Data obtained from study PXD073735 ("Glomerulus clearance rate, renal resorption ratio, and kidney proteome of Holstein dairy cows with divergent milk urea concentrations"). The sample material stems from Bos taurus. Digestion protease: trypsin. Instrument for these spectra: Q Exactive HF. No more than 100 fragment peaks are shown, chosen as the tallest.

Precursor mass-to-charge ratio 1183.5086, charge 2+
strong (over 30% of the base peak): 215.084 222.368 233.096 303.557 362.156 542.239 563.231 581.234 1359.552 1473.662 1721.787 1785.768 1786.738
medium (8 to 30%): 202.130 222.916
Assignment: MTFSNPSELDELM(+15.99)SEEAYEK - 60% or another sequence or form - 40%
Precursor neutral mass: 2365.003 Da
Interpreted peaks:
b(2)-H2O: 215.084
b(2): 233.096
b(3)-H2O: 362.156
b(5)-H2O: 563.231
b(5): 581.234
y(11): 1359.552
y(15): 1785.768